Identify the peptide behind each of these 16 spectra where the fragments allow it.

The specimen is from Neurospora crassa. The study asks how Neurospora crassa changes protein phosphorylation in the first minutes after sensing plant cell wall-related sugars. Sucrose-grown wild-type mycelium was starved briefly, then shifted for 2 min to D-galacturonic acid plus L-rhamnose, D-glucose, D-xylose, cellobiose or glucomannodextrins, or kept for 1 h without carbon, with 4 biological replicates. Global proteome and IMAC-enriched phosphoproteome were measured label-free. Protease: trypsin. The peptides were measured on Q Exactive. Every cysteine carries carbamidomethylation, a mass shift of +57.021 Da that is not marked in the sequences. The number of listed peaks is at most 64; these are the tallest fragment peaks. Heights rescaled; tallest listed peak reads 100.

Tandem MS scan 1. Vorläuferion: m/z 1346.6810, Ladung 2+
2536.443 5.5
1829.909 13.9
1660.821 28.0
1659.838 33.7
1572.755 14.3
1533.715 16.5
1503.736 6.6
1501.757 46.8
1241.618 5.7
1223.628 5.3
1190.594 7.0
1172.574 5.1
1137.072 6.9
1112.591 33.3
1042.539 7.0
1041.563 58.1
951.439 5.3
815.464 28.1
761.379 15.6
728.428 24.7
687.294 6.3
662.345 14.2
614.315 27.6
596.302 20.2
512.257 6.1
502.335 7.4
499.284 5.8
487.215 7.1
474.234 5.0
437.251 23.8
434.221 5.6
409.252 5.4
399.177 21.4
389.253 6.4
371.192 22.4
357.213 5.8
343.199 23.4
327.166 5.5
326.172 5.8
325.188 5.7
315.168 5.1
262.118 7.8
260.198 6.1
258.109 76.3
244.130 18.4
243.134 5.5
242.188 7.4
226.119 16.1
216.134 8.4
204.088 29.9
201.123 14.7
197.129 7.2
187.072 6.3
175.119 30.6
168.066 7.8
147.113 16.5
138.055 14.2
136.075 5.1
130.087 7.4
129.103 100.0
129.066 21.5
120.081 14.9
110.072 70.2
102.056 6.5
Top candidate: no reliable match

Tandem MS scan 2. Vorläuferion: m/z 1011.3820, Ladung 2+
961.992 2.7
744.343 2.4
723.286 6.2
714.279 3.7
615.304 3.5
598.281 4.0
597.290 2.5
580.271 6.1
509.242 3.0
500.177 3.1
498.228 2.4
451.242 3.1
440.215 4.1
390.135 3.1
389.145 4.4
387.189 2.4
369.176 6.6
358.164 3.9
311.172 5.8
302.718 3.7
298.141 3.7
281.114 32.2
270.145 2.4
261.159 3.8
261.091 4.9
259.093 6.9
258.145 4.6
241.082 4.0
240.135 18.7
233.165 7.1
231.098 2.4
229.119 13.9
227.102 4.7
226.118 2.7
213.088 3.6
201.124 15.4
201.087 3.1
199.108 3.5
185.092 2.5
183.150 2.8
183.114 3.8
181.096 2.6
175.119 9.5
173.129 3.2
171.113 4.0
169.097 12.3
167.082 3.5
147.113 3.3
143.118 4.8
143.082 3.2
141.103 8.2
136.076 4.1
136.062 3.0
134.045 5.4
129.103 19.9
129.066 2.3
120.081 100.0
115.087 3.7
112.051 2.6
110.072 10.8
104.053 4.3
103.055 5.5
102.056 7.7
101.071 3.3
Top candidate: none found

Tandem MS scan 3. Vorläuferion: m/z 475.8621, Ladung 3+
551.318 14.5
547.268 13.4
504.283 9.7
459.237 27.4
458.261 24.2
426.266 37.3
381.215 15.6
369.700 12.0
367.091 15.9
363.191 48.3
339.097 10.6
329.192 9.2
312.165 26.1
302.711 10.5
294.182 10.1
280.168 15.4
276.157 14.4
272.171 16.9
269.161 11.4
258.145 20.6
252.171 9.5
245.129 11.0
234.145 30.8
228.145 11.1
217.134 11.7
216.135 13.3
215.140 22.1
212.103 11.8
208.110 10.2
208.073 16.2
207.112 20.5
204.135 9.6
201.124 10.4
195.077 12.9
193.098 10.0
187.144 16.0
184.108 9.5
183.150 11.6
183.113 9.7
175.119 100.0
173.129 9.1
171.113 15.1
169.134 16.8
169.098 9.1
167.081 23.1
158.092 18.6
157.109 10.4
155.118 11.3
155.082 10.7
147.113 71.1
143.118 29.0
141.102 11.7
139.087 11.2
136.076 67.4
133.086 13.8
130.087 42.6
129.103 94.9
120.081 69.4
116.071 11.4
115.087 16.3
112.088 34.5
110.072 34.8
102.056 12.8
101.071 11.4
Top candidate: unassigned

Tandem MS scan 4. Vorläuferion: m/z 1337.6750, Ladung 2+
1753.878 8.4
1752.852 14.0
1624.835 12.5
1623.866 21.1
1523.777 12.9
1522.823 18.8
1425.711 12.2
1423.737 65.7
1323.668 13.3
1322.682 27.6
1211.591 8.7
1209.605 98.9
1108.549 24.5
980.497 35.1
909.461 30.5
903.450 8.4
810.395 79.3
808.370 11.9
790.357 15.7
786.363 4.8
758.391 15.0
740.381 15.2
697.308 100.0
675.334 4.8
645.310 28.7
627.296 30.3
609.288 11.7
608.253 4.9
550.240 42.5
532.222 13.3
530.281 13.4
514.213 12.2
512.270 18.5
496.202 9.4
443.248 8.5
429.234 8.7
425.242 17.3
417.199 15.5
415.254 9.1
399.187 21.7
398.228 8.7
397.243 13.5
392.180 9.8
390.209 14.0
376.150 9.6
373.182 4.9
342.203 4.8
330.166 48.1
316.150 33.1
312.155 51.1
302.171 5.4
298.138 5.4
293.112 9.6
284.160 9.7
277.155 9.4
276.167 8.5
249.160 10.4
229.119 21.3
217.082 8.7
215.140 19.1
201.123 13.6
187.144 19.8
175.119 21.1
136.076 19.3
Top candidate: unassigned

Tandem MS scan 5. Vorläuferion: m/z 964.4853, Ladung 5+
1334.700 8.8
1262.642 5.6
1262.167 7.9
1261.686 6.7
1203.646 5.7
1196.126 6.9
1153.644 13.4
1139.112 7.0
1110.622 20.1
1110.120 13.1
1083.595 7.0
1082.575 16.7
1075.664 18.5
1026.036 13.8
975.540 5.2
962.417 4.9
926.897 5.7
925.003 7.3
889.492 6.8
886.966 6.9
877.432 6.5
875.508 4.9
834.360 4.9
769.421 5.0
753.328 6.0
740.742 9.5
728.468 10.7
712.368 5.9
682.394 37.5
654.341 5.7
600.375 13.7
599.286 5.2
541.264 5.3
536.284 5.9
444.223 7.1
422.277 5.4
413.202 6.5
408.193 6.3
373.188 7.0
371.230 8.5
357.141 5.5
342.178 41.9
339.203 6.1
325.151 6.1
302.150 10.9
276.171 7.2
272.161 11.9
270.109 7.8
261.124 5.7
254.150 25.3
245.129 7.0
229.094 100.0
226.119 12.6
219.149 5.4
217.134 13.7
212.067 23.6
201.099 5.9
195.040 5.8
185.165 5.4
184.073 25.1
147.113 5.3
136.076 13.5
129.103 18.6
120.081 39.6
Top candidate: none found

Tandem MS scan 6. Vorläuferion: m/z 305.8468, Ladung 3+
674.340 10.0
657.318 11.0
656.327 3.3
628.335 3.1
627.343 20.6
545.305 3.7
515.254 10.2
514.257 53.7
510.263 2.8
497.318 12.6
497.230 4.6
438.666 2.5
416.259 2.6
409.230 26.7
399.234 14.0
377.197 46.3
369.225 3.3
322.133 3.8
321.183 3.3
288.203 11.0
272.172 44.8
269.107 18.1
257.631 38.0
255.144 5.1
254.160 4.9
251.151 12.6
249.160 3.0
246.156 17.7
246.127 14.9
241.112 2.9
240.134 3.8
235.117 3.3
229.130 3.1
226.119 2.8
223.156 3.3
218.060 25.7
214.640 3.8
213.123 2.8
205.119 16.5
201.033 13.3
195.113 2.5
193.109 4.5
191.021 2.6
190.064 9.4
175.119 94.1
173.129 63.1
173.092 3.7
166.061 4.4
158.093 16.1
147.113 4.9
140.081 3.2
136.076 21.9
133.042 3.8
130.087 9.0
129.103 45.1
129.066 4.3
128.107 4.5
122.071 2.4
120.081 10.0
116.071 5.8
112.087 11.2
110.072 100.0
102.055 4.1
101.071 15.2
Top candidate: LKEEQLR
Confidence: 0.60
Other contenders: KLEQELR - 0.20
Marked peaks (top candidate):
674.340 10.0 y5
657.318 11.0 y5-17
656.327 3.3 y5-18
628.335 3.1 b5
627.343 20.6 ?
545.305 3.7 y4
515.254 10.2 ?
514.257 53.7 ?
510.263 2.8 ?
497.318 12.6 ?
497.230 4.6 ?
438.666 2.5 ?
416.259 2.6 y3
409.230 26.7 ?
399.234 14.0 y3-17
377.197 46.3 ?
369.225 3.3 ?
322.133 3.8 ?
321.183 3.3 ?
288.203 11.0 y2
272.172 44.8 ?
269.107 18.1 ?
257.631 38.0 ?
255.144 5.1 ?
254.160 4.9 ?
251.151 12.6 ?
249.160 3.0 ?
246.156 17.7 ?
246.127 14.9 ?
241.112 2.9 ?
240.134 3.8 ?
235.117 3.3 ?
229.130 3.1 ?
226.119 2.8 ?
223.156 3.3 ?
218.060 25.7 ?
214.640 3.8 ?
213.123 2.8 ?
205.119 16.5 ?
201.033 13.3 ?
195.113 2.5 ?
193.109 4.5 ?
191.021 2.6 ?
190.064 9.4 ?
175.119 94.1 y1
173.129 63.1 ?
173.092 3.7 ?
166.061 4.4 ?
158.093 16.1 y1-17
147.113 4.9 ?
140.081 3.2 ?
136.076 21.9 ?
133.042 3.8 ?
130.087 9.0 ?
129.103 45.1 ?
129.066 4.3 ?
128.107 4.5 ?
122.071 2.4 ?
120.081 10.0 ?
116.071 5.8 ?
112.087 11.2 imm. R-17
110.072 100.0 ?
102.055 4.1 imm. E
101.071 15.2 imm. Q

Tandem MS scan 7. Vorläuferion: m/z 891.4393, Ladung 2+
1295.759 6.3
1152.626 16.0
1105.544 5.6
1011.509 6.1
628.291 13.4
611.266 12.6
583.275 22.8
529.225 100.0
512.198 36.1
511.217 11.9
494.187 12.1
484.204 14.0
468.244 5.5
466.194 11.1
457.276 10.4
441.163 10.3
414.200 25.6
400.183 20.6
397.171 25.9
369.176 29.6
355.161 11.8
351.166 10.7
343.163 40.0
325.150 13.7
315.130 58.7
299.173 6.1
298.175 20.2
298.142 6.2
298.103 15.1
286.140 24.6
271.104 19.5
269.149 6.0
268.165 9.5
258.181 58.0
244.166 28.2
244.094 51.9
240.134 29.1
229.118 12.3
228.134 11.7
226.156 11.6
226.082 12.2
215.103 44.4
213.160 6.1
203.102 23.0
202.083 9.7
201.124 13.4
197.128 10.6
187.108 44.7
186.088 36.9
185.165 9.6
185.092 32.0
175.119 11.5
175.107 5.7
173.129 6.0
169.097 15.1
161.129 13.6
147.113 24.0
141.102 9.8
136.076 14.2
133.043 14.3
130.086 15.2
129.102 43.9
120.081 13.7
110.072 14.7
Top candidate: no confident match

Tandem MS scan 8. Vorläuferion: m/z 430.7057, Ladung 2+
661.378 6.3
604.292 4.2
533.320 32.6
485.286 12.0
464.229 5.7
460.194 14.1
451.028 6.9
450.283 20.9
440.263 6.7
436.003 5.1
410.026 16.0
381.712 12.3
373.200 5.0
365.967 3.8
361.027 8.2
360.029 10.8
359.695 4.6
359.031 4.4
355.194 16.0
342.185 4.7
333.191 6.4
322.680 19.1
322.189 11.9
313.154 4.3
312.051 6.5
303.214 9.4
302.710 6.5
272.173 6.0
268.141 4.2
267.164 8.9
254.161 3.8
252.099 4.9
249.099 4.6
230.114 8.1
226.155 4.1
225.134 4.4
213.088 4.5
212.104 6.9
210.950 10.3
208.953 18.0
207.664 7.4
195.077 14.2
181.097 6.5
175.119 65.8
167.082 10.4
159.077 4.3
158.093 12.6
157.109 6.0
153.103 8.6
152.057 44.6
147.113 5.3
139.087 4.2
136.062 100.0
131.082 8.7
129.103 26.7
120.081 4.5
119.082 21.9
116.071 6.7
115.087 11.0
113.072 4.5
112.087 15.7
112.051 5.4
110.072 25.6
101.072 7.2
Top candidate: unidentified

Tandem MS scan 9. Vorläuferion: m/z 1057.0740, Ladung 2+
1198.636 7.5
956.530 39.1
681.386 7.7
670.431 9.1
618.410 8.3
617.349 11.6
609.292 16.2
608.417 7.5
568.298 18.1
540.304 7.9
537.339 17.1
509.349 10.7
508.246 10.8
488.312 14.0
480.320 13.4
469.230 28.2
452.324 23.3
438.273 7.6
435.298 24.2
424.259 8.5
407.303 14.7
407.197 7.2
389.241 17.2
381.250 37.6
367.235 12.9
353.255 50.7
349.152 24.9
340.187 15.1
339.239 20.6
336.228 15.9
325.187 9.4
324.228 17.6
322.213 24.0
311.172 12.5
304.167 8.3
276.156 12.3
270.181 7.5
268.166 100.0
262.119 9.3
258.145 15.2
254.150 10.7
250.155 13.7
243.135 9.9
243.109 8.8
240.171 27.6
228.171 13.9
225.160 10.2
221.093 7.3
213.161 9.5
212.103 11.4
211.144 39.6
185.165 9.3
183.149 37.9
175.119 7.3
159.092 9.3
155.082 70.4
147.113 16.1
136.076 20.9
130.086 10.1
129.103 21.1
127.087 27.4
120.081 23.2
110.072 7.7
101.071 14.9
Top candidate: unknown

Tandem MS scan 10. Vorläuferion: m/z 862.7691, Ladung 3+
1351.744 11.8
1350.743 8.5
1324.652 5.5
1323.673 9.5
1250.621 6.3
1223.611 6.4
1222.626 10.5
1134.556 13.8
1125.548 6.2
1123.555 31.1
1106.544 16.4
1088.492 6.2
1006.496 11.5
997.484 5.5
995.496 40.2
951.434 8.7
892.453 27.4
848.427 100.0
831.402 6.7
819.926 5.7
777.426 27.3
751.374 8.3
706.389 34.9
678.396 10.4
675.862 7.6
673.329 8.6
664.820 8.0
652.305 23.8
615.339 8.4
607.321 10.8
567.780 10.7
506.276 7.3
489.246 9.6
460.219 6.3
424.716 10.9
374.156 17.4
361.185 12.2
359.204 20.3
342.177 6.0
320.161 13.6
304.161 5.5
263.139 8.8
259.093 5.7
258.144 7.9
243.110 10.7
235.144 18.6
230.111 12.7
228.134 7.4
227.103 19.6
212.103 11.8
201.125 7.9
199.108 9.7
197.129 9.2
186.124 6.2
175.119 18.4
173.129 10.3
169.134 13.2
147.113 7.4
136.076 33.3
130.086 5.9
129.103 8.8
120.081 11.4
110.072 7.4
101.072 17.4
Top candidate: no reliable match

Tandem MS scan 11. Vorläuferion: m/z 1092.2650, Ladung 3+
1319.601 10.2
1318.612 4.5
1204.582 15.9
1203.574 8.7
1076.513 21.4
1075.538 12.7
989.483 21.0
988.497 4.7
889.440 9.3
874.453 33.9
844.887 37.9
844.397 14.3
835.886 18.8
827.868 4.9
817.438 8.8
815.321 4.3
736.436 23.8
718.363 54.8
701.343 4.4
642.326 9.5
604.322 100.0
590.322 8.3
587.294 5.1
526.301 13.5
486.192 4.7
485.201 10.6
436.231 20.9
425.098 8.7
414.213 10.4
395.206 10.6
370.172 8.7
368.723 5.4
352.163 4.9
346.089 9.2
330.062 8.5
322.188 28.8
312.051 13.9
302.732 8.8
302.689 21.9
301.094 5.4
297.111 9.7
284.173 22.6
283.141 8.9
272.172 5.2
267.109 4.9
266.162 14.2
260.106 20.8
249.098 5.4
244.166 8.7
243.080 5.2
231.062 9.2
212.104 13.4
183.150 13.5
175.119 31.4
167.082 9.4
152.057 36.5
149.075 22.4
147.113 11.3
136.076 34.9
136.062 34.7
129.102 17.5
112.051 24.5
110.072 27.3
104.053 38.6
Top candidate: none found

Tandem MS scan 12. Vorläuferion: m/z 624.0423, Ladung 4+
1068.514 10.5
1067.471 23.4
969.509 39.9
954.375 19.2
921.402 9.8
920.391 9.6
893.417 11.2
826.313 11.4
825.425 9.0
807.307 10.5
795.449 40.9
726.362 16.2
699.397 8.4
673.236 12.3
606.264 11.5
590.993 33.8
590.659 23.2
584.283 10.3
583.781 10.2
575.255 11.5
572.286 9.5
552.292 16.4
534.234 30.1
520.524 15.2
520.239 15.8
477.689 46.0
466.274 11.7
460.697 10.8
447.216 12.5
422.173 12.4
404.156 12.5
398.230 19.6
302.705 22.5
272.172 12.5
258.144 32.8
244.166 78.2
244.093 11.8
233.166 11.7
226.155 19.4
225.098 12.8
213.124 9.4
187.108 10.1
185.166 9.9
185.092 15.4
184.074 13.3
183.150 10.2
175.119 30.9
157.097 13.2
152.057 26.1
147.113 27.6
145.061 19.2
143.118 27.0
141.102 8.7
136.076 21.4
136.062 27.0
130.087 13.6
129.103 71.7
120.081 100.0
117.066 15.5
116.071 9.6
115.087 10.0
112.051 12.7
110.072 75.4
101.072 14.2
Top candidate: not identified

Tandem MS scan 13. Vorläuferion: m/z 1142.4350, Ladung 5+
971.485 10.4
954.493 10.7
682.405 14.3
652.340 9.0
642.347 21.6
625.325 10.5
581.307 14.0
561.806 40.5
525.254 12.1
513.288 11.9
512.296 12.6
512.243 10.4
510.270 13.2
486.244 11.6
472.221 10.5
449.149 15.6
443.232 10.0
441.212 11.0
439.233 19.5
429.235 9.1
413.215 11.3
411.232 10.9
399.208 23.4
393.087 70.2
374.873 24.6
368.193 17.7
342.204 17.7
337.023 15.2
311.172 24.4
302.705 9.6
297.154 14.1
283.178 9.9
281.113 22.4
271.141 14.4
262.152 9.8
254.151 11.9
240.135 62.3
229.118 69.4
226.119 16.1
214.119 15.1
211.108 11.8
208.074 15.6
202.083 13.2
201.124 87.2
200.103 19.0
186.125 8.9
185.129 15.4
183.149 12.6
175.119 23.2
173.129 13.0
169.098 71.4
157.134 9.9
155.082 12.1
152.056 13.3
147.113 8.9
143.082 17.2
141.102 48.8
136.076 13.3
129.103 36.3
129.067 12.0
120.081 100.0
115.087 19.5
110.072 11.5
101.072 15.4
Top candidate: not identified

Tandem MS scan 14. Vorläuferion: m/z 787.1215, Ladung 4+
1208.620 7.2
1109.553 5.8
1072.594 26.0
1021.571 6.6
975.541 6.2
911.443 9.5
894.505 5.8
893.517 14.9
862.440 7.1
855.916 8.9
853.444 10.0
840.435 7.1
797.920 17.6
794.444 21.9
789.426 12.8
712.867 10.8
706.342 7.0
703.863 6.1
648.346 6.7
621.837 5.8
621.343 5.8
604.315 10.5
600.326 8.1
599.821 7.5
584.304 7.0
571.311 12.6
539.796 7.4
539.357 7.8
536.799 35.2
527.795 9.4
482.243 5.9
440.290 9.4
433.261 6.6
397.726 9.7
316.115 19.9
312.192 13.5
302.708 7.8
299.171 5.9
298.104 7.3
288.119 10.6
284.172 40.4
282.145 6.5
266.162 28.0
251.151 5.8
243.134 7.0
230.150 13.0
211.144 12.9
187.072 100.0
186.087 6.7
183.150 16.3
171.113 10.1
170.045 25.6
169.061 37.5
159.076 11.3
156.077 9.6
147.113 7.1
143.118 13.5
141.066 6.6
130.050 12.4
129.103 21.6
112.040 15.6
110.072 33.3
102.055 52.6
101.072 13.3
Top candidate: no confident match

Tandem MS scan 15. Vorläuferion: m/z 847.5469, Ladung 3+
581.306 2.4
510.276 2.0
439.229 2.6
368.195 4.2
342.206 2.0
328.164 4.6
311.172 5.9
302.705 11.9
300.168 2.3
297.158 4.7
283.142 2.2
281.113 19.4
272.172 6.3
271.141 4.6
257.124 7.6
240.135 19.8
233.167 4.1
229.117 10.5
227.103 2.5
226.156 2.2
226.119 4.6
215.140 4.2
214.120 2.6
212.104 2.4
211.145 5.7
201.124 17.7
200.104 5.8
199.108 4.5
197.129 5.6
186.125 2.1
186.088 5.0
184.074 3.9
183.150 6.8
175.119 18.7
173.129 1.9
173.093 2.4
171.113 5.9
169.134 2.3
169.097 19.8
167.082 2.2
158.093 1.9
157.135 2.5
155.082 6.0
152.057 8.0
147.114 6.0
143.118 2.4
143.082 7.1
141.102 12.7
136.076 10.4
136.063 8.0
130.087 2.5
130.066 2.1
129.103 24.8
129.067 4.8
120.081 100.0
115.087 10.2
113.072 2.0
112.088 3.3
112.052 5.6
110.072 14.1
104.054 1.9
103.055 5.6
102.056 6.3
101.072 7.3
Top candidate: not identified

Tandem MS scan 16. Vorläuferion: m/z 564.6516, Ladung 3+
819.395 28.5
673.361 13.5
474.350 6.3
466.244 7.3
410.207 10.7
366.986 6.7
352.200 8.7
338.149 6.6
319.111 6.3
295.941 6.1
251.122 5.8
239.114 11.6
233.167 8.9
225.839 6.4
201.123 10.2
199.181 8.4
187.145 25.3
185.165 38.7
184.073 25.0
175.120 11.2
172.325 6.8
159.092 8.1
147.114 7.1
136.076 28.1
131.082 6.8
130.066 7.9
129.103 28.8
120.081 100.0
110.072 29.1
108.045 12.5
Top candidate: unidentified